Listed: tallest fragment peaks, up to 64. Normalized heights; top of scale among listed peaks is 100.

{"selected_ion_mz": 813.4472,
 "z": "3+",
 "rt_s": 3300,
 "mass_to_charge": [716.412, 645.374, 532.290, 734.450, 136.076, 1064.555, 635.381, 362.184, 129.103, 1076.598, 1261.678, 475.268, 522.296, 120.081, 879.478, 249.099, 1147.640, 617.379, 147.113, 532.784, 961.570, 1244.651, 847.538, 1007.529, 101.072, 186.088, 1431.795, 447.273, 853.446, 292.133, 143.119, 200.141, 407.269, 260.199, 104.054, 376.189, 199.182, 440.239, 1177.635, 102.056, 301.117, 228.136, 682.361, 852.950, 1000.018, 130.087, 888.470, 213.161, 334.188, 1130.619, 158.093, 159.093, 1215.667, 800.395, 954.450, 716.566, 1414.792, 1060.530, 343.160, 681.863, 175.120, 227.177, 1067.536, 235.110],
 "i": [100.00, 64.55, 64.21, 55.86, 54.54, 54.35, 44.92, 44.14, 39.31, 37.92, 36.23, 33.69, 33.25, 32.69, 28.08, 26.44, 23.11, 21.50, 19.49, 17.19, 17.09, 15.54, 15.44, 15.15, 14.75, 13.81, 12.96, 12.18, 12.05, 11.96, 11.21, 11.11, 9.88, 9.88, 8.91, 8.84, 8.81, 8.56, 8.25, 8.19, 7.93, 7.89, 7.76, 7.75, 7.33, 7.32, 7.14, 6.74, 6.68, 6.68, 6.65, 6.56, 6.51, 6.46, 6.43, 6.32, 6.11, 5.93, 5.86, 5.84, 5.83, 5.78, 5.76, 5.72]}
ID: [Gln->pyro-Glu]-QHLLGLAYQGLNADNLVIDFIK 0.99
Calculated monoisotopic mass: 2437.3005 Da | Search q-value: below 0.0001 | Protein: Methyl-coenzyme M reductase subunit beta (mcrB, Q6LWZ9) | Location: 236-257 | Taxon: Methanococcus maripaludis | Precursor neutral mass: 2437.320 Da | Order taken from the database: Q1-H2
Peaks accounted for: y1+ 147.113; y2+ 260.199; y3+ 407.269; y4+ 522.296; y5+ 635.381; y6+ 734.450; y7+ 847.538; y8+ 961.570; y9+ 1076.598; y10+ 1147.640; y11+ 1261.678; y13+ 1431.795; b2+ 249.099; b3+ 362.184; b4+ 475.268; b5+ 532.290; b6+ 645.374; b7+ 716.412; b8+ 879.478; b8++ 440.239; b9+ 1007.529; b10+ 1064.555; b10++ 532.784; b11+ 1177.635; b13++ 681.863; b16++ 852.950; y1-H2O+ 129.103; y1-NH3+ 130.087; y10-NH3+ 1130.619; y11-NH3+ 1244.651; y15-NH3++ 853.446; y16-H2O++ 888.470; a3+ 334.188; a4+ 447.273; a6+ 617.379; int QG-CO 158.093; int QG 186.088; int LL-CO 199.182; int LN-CO 200.141; int LV 213.161; int LL 227.177; int LN 228.136; int AY 235.110; int YQ 292.133; int NAD 301.117; int DNL 343.160; int IDF 376.189; Imm-Q 101.072; Imm-F 120.081; Imm-Y 136.076; b13++ isotope 682.361

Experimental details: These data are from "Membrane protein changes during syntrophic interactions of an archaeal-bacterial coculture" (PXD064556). The study covers Nitratidesulfovibrio vulgaris str. Hildenborough and Methanococcus maripaludis S2. Sample conditions: material: whole cells; medium: CCMA medium, anaerobic, 37 °C; time: stationary phase. Digestion enzyme: trypsin. The fragmentation method was HCD, and the measurements were made on Orbitrap Exploris 480.